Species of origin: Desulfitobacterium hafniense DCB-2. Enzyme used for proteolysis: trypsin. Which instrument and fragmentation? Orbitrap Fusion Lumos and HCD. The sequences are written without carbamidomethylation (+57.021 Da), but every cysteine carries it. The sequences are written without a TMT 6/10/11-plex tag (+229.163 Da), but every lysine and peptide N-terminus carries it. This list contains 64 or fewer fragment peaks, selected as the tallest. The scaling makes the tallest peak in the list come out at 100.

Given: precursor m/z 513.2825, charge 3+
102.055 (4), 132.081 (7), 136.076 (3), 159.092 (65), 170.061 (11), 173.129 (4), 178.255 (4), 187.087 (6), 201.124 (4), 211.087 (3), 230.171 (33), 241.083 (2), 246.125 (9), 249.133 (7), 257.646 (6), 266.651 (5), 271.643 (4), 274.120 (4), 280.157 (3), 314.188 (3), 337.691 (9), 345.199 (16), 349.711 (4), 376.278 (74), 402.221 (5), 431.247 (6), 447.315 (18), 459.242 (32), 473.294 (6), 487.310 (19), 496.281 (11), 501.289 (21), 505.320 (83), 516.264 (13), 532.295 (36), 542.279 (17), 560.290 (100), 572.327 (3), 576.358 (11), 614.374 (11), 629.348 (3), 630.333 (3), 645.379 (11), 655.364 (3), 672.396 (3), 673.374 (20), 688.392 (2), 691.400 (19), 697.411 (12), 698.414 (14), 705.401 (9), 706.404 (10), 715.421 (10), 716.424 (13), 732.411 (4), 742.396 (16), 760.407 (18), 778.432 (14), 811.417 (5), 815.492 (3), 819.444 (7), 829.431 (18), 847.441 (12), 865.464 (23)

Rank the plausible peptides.
* DNTISSWEK (near certain, 99%)

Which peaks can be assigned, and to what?
* 376.278 = y1
* 505.320 = y2
* 691.400 = y3
* 778.432 = y4
* 865.464 = y5
* 345.199 = b1
* 459.242 = b2
* 560.290 = b3
* 673.374 = b4
* 760.407 = b5
* 847.441 = b6
* 487.310 = y2-H2O
* 337.691 = y3-NH3++
* 542.279 = b3-H2O
* 655.364 = b4-H2O
* 742.396 = b5-H2O
* 829.431 = b6-H2O
* 431.247 = a2
* 532.295 = a3
* 645.379 = a4
* 732.411 = a5
* 819.444 = a6
* 173.129 = IS-CO internal
* 201.124 = IS internal
* 246.125 = SW-CO internal
* 274.120 = SW internal
* 102.055 = immonium E
* 159.092 = immonium W
* 230.171 = cleaved tag

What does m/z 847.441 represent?
m/z 847.441: b6, the first 6 residues (DNTISS), charge 1+.

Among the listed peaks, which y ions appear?
y1, y2, y3, y4 and y5.

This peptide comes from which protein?
Transcriptional regulator, XRE family (Dhaf_1407, B8FNT8), residues 34 to 42.

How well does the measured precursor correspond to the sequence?
The calculated value is m/z 513.2803, and the resulting error is +4.4 ppm.